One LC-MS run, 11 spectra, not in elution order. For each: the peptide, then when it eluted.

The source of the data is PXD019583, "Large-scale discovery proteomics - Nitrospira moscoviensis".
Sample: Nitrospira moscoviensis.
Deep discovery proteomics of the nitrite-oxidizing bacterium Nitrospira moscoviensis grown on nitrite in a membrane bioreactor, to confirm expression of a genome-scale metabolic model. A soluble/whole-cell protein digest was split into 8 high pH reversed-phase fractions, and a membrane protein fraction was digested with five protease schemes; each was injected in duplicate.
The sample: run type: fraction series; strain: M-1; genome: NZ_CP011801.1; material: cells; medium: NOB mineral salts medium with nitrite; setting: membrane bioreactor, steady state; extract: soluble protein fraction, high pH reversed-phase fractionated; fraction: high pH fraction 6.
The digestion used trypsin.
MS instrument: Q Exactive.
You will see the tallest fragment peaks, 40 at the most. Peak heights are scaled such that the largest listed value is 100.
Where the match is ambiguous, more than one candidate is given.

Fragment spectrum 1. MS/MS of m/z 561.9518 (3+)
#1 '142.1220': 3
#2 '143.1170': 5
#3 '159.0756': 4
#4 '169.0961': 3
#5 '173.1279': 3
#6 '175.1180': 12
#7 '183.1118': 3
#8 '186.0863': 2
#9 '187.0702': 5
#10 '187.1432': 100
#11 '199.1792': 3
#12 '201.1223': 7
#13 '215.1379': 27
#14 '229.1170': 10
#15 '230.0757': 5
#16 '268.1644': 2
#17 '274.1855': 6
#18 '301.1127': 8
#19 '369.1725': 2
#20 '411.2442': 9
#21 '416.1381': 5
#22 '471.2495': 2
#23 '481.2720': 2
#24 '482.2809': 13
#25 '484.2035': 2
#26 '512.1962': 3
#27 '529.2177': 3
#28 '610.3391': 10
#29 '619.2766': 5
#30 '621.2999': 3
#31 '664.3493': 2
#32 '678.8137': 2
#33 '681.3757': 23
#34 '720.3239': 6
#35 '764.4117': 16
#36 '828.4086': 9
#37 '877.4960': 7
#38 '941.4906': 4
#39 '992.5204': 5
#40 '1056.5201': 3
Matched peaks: y1 (175.1180); y2 (274.1855); y3 (411.2442); y4 (482.2809); y5 (610.3391); y6 (681.3757); y7 (828.4086); y8 (941.4906); y8^2+ (471.2495); y9 (1056.5201); y11^2+ (621.2999); y12^2+ (678.8137); b2 (215.1379); y6-NH3 (664.3493); y7-CH4SO (764.4117); y8-CH4SO (877.4960); y9-CH4SO (992.5204); a2 (187.1432); DA-CO internal (159.0756); AN internal (186.0863); DA internal (187.0702); LD-CO internal (201.1223); LD internal (229.1170); ND internal (230.0757); DAN internal (301.1127); DAND internal (416.1381)
Leading candidate: TLLDANDLM[Oxidation]AQAHVR [99%]
Retention time: 53.8 min

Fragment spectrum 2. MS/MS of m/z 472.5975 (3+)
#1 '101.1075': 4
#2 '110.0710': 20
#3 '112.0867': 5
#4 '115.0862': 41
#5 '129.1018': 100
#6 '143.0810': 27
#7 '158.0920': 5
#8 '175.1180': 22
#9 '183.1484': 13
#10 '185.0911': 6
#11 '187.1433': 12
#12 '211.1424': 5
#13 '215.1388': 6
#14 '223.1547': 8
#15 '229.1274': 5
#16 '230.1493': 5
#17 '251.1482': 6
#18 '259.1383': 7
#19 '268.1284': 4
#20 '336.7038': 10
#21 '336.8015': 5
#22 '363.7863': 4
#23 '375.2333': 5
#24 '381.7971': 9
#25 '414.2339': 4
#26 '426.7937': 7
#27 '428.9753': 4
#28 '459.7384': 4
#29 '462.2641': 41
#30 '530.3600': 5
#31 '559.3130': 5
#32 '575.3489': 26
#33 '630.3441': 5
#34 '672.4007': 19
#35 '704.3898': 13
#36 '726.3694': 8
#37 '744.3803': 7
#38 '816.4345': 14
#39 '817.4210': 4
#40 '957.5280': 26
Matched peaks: y1 (175.1180); y3 (375.2333); y4 (462.2641); y5 (575.3489); y6 (672.4007); y6^2+ (336.7038); y9 (957.5280); b2 (143.0810); b8 (744.3803); y1-NH3 (158.0920); y2-NH3 (259.1383); b8-H2O (726.3694); a2 (115.0862); PL-CO internal (183.1484); PS internal (185.0911); PL internal (211.1424); TK internal (230.1493); STKP internal (414.2339); imm. K (101.1075); imm. R-NH3 (112.0867)
Leading candidate: AASTKPSTPLSVTR [99%]
Retention time: 22.3 min

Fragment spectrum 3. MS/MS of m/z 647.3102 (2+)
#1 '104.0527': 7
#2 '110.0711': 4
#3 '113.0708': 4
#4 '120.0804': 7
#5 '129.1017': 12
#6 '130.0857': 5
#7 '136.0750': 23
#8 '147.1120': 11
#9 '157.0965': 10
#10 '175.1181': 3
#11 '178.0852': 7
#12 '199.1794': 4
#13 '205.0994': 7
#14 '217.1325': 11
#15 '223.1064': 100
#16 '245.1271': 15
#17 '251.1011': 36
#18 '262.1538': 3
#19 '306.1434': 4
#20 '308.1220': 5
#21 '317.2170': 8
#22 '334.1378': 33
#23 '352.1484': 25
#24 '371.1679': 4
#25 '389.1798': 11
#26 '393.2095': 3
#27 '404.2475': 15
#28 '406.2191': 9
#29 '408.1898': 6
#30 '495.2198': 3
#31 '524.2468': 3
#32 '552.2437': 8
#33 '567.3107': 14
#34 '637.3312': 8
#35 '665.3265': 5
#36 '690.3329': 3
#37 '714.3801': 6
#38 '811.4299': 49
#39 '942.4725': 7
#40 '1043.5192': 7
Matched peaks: y1 (147.1120); y3 (317.2170); y4 (404.2475); y5 (567.3107); y6 (714.3801); y7 (811.4299); y7^2+ (406.2191); y8 (942.4725); y9 (1043.5192); b2 (251.1011); b3 (352.1484); y1-H2O (129.1017); y1-NH3 (130.0857); b3-H2O (334.1378); a2 (223.1064); PF-CO internal (217.1325); PF internal (245.1271); YSG internal (308.1220); PFY internal (408.1898); PFYS internal (495.2198); PFYSG internal (552.2437); PFYSGI internal (665.3265); imm. M (104.0527); imm. F (120.0804); imm. Y (136.0750)
Leading candidate: SYTMPFYSGIK [99%]
Retention time: 66.3 min

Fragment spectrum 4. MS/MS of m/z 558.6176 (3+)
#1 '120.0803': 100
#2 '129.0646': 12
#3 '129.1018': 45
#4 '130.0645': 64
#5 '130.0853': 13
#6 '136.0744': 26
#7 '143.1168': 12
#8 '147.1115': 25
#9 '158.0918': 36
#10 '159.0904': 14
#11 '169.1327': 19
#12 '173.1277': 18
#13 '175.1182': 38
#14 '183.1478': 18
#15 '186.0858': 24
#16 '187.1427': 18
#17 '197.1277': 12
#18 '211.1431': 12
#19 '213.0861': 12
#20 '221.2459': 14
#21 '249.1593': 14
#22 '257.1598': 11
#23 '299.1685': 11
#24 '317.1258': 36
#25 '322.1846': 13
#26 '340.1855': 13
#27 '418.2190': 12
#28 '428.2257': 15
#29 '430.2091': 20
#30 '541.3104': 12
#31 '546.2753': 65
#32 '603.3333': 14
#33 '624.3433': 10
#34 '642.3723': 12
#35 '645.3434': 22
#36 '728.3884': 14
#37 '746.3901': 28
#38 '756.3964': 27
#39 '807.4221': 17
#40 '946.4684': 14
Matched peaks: y1 (175.1182); y3 (418.2190); y5 (546.2753); y6 (645.3434); y7 (746.3901); y9 (946.4684); b2 (186.0858); b3 (317.1258); b4 (430.2091); a2 (158.0918); LGQ internal (299.1685); imm. W (159.0904)
Leading candidate: NAMLLGQAETVGAGWR [99%]
Retention time: 74.3 min

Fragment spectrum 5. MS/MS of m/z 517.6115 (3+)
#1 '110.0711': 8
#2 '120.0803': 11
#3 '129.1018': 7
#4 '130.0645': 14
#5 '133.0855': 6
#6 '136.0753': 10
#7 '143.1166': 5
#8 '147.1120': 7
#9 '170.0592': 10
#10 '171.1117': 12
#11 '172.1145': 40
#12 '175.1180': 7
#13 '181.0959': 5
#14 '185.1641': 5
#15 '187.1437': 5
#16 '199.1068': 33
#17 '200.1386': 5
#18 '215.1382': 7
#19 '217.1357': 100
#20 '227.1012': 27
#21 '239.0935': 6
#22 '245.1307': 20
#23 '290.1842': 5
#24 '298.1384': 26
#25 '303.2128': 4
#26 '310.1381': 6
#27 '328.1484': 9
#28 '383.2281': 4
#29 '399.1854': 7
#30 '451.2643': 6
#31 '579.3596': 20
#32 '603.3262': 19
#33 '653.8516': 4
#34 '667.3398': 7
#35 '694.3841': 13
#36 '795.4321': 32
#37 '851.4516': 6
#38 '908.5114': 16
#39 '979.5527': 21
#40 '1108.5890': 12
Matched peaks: y1 (147.1120); y2 (303.2128); y4 (579.3596); y4^2+ (290.1842); y5 (694.3841); y6 (795.4321); y7 (908.5114); y8 (979.5527); y9 (1108.5890); y10^2+ (603.3262); y11^2+ (653.8516); b2 (245.1307); y1-H2O (129.1018); y3-NH3^2+ (200.1386); a2 (217.1357); TP-CO internal (171.1117); TP-H2O internal (181.0959); IT-CO internal (187.1437); TP internal (199.1068); IT internal (215.1382); PE internal (227.1012); PEA internal (298.1384); TPE-H2O internal (310.1381); TPE internal (328.1484); TPEA internal (399.1854); imm. Y (136.0753)
Leading candidate: MITPEALTDYIRK [99%]
Retention time: 71.4 min

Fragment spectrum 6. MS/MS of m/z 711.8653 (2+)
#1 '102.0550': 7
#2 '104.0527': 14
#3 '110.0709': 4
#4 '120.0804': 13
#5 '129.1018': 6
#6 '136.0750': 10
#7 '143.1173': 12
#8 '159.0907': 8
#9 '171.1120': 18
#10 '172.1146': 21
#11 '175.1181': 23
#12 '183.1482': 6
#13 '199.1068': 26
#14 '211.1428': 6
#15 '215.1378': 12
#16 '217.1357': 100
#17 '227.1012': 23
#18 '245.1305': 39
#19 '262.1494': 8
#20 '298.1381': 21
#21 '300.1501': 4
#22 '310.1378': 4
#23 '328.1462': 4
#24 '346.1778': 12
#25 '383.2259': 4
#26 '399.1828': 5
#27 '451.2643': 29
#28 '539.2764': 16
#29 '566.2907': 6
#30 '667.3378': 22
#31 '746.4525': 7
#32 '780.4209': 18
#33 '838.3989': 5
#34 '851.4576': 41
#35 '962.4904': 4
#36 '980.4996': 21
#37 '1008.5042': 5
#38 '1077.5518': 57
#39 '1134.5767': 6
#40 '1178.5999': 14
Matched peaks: y1 (175.1181); y3 (451.2643); y4 (566.2907); y5 (667.3378); y6 (780.4209); y7 (851.4576); y8 (980.4996); y9 (1077.5518); y9^2+ (539.2764); y10 (1178.5999); b2 (245.1305); b3 (346.1778); y8-H2O (962.4904); a2 (217.1357); TP-CO internal (171.1120); TP internal (199.1068); IT internal (215.1378); PE internal (227.1012); PEA internal (298.1381); TPE-H2O internal (310.1378); TPE internal (328.1462); TPEA internal (399.1828); imm. E (102.0550); imm. M (104.0527); imm. Y (136.0750)
Leading candidate: MITPEALTDYIR [99%]
Retention time: 83.5 min

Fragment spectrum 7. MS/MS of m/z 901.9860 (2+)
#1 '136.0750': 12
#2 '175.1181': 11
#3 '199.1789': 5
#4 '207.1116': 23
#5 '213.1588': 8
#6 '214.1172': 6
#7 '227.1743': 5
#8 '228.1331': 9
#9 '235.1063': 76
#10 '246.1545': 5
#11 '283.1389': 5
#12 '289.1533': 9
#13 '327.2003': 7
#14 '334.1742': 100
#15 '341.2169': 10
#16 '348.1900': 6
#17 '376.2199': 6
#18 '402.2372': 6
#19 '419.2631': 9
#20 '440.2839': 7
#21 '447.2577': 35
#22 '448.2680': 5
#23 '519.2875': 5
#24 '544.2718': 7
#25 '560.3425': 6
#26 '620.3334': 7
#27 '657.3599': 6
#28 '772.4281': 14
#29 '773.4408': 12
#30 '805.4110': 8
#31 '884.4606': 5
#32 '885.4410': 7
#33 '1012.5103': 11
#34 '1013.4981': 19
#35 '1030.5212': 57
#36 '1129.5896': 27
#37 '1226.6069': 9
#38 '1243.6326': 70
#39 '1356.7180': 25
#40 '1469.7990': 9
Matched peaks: y1 (175.1181); y2 (246.1545); y5 (519.2875); y6 (620.3334); y8 (805.4110); y10 (1030.5212); y11 (1129.5896); y12 (1243.6326); y13 (1356.7180); y14 (1469.7990); b2 (235.1063); b3 (334.1742); b4 (447.2577); b5 (560.3425); y9-H2O (884.4606); y9-NH3 (885.4410); y10-H2O (1012.5103); y10-NH3 (1013.4981); y12-NH3 (1226.6069); b6-NH3 (657.3599); a2 (207.1116); a4 (419.2631); LI-CO internal (199.1789); VL internal (213.1588); NV internal (214.1172); LI internal (227.1743); IN internal (228.1331); QPG internal (283.1389); INV internal (327.2003); LIN internal (341.2169); YVL internal (376.2199); VLIN internal (440.2839); imm. Y (136.0750)
Leading candidate: AYVLINVQPGQTSSVAR [99%]
Retention time: 60.0 min

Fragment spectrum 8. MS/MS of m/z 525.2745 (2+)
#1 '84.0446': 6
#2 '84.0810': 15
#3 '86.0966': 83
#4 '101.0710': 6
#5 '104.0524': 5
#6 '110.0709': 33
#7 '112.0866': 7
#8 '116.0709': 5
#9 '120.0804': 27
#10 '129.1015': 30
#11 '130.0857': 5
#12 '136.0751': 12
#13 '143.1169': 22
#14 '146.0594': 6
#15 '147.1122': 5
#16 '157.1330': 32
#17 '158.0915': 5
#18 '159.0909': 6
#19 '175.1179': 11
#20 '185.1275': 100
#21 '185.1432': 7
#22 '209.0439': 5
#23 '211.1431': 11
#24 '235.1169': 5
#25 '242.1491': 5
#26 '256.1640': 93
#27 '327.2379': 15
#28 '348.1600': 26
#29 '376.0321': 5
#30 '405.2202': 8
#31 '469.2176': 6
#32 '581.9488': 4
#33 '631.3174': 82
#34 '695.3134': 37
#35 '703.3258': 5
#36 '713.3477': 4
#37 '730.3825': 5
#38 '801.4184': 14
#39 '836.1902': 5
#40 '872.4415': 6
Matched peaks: y1 (175.1179); y3 (469.2176); y5 (695.3134); y5^2+ (348.1600); b2 (185.1275); b3 (256.1640); y1-NH3 (158.0915); y3-CH4SO (405.2202); y5-CH4SO (631.3174); y6-CH4SO (730.3825); y7-CH4SO (801.4184); a2 (157.1330); AAV internal (242.1491); imm. E-H2O (84.0446); imm. L/I (86.0966); imm. M (104.0524); imm. R-NH3 (112.0866); imm. F (120.0804)
Leading candidate: LAAVPEFM[Oxidation]R [98%]
Retention time: 44.8 min

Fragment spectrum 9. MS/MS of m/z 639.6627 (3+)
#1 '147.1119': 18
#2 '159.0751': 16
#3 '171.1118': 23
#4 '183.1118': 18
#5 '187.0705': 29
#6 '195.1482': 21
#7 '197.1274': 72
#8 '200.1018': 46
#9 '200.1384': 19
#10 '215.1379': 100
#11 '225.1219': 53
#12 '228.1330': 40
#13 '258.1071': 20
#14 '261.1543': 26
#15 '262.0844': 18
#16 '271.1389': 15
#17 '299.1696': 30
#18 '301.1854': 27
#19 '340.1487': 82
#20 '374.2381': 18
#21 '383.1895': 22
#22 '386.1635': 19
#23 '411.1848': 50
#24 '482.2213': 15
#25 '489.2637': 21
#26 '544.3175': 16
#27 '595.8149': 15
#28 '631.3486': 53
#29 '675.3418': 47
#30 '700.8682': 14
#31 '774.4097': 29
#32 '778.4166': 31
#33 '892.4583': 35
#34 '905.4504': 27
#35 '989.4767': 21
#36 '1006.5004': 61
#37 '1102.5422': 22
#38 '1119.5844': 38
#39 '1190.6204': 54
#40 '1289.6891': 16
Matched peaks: y1 (147.1119); y3 (301.1854); y5 (544.3175); y6 (631.3486); y7 (778.4166); y8 (892.4583); y9 (1006.5004); y10 (1119.5844); y11 (1190.6204); y11^2+ (595.8149); y12 (1289.6891); y9-NH3 (989.4767); y13-NH3^2+ (700.8682); b2-H2O (225.1219); b3-H2O (340.1487); b4-H2O (411.1848); b5-H2O (482.2213); a2 (215.1379); DA-CO internal (159.0751); VA internal (171.1118); DA internal (187.0705); AQ internal (200.1018); QV-CO internal (200.1384); QV internal (228.1330); DAA internal (258.1071); AAQ internal (271.1389); AQV internal (299.1696); DAAQ internal (386.1635)
Leading candidate: ELDAAQVALNNFSSRPGK [99%]
Retention time: 63.1 min

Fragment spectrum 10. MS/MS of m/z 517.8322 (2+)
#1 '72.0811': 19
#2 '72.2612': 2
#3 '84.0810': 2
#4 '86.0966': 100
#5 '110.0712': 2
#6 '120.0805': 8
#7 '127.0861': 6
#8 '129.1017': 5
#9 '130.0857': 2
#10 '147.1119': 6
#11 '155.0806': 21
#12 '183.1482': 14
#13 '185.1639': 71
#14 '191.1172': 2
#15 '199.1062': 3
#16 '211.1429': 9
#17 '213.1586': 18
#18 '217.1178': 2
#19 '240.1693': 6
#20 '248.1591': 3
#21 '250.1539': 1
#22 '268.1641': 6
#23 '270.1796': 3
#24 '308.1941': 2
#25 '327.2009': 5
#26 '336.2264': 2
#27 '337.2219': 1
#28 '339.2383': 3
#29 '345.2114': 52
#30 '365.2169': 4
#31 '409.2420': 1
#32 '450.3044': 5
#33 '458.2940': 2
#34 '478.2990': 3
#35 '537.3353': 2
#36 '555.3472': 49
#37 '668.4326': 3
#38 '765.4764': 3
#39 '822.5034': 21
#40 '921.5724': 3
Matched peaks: y1 (147.1119); y2 (248.1591); y3 (345.2114); y4 (458.2940); y5 (555.3472); y6 (668.4326); y7 (765.4764); y8 (822.5034); y9 (921.5724); b2 (213.1586); b3 (270.1796); y1-H2O (129.1017); y1-NH3 (130.0857); y3-H2O (327.2009); y5-H2O (537.3353); a2 (185.1639); GP-CO internal (127.0861); GP internal (155.0806); PI-CO internal (183.1482); PT internal (199.1062); PI internal (211.1429); GPI internal (268.1641); PIP internal (308.1941); GPIP internal (365.2169); PLPT internal (409.2420); imm. V (72.0811); imm. K-NH3 (84.0810); imm. L/I (86.0966)
Leading candidate: IVGPIPLPTK [99%]
Retention time: 52.9 min

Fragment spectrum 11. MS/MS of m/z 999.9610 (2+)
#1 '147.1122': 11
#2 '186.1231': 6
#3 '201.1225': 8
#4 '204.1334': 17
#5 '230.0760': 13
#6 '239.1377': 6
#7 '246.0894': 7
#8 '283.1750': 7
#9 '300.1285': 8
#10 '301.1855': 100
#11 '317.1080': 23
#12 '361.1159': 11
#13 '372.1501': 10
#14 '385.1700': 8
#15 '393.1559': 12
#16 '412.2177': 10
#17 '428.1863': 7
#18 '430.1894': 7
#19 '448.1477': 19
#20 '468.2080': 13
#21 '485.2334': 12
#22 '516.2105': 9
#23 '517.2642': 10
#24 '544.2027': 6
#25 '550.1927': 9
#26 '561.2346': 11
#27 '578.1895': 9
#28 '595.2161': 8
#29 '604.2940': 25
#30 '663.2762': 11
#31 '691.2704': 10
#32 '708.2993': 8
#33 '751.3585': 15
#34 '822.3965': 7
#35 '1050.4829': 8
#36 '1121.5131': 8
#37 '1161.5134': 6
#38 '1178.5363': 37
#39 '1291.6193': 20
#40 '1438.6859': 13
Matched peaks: y1 (147.1122); y2 (204.1334); y3 (301.1855); y5 (517.2642); y6 (604.2940); y7 (751.3585); y8 (822.3965); y10 (1050.4829); y11 (1121.5131); y12 (1178.5363); y13 (1291.6193); y14 (1438.6859); b2 (201.1225); b4 (430.1894); b5 (561.2346); b6 (708.2993); y2-H2O (186.1231); y3-H2O (283.1750); y4-H2O (412.2177); y12-NH3 (1161.5134); b5-NH3 (544.2027); b6-NH3 (691.2704); DN internal (230.0760); NM internal (246.0894); ANN internal (300.1285); SDN internal (317.1080); DNM internal (361.1159); NMF internal (393.1559); SDNM internal (448.1477)
Leading candidate: ISDNMFLGANNAFSSEPGK [99%]
Retention time: 75.6 min